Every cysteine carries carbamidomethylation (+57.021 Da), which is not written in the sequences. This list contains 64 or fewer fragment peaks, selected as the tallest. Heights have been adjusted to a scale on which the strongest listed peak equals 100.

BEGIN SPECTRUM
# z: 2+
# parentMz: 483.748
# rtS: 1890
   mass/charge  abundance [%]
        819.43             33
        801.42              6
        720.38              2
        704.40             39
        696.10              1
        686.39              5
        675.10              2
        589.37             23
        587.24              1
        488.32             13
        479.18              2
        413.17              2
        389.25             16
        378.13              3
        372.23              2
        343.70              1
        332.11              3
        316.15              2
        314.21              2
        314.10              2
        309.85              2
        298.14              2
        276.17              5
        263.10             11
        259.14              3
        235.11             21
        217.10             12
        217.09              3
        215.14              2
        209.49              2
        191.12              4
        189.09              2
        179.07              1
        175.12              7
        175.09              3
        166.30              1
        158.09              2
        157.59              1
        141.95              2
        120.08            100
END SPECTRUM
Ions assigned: {"175.12": "y1", "276.17": "y2", "389.25": "y3", "488.32": "y4", "589.37": "y5", "704.40": "y6", "819.43": "y7", "263.10": "b2", "378.13": "b3", "479.18": "b4", "158.09": "y1-NH3", "259.14": "y2-NH3", "372.23": "y3-NH3", "686.39": "y6-H2O", "343.70": "y6-H2O^2+", "801.42": "y7-H2O", "235.11": "a2", "189.09": "internal DT-CO", "215.14": "internal IT", "217.09": "internal DT", "298.14": "internal DTV-H2O", "314.10": "internal DDT-H2O", "314.21": "internal TVI", "316.15": "internal DTV", "332.11": "internal DDT", "120.08": "Imm-F"}
Match: FDDTVITR
Estimated confidence: very strong
Other contenders: none found
PTMs: none | Molecular formula: C42H67N11O15 | Intensity explained: 90% | Protein match: Trafficking protein particle complex subunit 5 (LOC113500059, A0A7E5W7P5) | Location: 172-179 | Protein's organism: Trichoplusia ni | Stretches of unproven order: none

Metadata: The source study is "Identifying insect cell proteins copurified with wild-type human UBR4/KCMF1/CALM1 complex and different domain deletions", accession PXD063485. Organism(s): Trichoplusia ni. Sample conditions: strain: High Five cells; material: purified recombinant human UBR4/KCMF1/CALM1 complex with copurified insect proteins; extract: HisTrap affinity and size-exclusion purification. Digestion was done with trypsin. Data were collected with HCD fragmentation on Orbitrap Exploris 480.